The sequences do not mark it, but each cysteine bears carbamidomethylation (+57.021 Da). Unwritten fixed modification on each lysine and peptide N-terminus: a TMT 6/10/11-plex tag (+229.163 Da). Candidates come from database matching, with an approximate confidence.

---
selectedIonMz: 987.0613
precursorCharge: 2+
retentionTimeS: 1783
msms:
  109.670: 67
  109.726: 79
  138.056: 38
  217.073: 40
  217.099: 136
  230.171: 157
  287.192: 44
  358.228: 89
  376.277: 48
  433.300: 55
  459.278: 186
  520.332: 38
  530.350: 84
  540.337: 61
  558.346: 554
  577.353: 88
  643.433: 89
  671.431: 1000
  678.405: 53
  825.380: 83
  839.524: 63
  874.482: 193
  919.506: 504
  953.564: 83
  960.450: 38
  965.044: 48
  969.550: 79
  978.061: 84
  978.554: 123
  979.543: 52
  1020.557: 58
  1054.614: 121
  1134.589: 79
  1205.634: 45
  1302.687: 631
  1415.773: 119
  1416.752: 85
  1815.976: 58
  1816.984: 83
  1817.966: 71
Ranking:
- GATVLPANTPGSTGSGK	99%
Modified residues: only the fixed ones
Formula: C79[13C]8H147N21[15N]2O28
Calculated mass: 1972.0995 Da
Mass error: +4.3 ppm
Bonds covered: 14 of 16
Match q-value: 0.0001
Organism: Rattus norvegicus
Neutral mass: 1972.108 Da
Peak labels:
* 230.17 = whole tag
* 287.19 = b1
* 358.23 = b2
* 376.28 = y1
* 433.30 = y2
* 459.28 = b3
* 520.33 = y3
* 530.35 = a4
* 540.34 = b4-H2O
* 558.35 = b4
* 577.35 = y4
* 643.43 = a5
* 671.43 = b5
* 678.41 = y5
* 839.52 = b7
* 919.51 = y8
* 953.56 = b8
* 978.06 = parent-H2O 2+
* 978.55 = parent-NH3 2+
* 1020.56 = y9
* 1054.61 = b9
* 1134.59 = y10
* 1205.63 = y11
* 1302.69 = y12
* 1415.77 = y13

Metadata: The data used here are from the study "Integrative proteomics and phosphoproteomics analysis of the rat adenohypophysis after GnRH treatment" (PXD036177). The biological source of the sample is Rattus norvegicus. The protease here was trypsin. The mass spectrometer used was Q Exactive HF, with HCD as the fragmentation method.